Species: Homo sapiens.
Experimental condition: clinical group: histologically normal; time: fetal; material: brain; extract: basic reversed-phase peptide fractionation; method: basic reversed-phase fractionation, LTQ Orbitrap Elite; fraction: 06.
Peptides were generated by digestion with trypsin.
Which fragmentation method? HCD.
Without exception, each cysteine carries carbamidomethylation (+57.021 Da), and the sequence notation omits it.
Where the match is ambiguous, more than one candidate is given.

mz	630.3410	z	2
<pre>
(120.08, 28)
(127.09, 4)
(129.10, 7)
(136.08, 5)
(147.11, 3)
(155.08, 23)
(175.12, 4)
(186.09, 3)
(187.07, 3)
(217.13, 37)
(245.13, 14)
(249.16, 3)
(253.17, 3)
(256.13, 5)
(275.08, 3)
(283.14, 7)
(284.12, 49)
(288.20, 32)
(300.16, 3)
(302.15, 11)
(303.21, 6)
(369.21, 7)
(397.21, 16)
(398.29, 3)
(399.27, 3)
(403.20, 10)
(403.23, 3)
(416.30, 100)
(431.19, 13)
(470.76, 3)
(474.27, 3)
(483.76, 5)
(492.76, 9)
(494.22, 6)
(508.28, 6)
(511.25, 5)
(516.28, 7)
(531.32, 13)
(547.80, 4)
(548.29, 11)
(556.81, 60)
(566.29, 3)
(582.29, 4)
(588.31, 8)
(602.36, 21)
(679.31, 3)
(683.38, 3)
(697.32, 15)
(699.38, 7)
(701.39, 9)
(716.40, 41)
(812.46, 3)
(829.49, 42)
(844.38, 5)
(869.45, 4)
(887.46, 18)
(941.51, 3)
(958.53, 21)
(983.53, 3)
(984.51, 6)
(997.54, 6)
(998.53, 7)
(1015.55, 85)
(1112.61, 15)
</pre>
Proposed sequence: FPGQ(deam)LNADLRK (99%)
PTMs: deamidation on Q4
Molecular formula: C56H90N16O17
Bond coverage: 10 of 10
Order not shown by the fragments: none
Identified fragments: 416.30 [y3] | 1015.55 [y9] | 556.81 [y10(2+)] | 284.12 [internal-PGQ(deam)] | 829.49 [y7] | 716.40 [y6] | 217.13 [a2] | 120.08 [F immonium] | 155.08 [internal-PG] | 602.36 [y5] | 958.53 [y8] | 397.21 [internal-PGQ(deam)L] | 1112.61 [y10] | 245.13 [b2] | 531.32 [y4] | 431.19 [b4] | 302.15 [b3] | 548.29 [y10-NH3(2+)] | 403.20 [a4] | 699.38 [y6-NH3] | 998.53 [y9-NH3] | 129.10 [y1-H2O] | 303.21 [y2] | 508.28 [y9(2+)] | 997.54 [y9-H2O] | 844.38 [b8] | 511.25 [internal-PGQ(deam)LN] | 547.80 [y10-H2O(2+)] | 127.09 [internal-PG-CO] | 582.29 [internal-PGQ(deam)LNA] | 147.11 [y1] | 399.27 [y3-NH3] | 398.29 [y3-H2O] | 941.51 [y8-NH3] | 300.16 [internal-GQ(deam)L] | 812.46 [y7-NH3] | 186.09 [internal-NA] | 470.76 [y8-H2O(2+)] | 187.07 [internal-GQ(deam)]